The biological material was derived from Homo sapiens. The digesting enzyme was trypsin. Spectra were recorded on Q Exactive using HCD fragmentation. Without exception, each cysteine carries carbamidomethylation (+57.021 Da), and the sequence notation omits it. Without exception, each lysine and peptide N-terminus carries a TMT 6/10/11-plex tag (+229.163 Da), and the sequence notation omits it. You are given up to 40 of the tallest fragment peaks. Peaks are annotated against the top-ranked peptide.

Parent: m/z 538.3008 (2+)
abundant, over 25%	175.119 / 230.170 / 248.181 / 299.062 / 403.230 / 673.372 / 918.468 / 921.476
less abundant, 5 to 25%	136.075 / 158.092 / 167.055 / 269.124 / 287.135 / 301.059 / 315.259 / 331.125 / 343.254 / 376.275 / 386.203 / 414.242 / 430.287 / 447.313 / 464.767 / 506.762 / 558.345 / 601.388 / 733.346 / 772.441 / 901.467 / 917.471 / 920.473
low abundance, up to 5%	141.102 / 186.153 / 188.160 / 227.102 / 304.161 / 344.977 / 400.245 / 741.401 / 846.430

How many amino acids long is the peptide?
7 residues.

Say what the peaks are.
- 175.119: y1 +R
- 304.161: y2 +E
- 403.230: y3 +V
- 733.346: y6 +SQD
- 343.254: b1 +I
- 430.287: b2 +S
- 558.345: b3 +Q
- 673.372: b4 +D
- 772.441: b5 +V
- 158.092: y1-NH3
- 287.135: y2-NH3
- 386.203: y3-NH3
- 315.259: a1
- 331.125: SQD internal
- 230.170: tag ion

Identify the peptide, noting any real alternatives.
ISQDVER (prob. 99%)

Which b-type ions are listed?
b1, b2, b3, b4 and b5.

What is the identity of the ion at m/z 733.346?
Peak m/z 733.346 -> y6: the last 6 residues (SQDVER), charge 1+.

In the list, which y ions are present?
y1, y2, y3 and y6.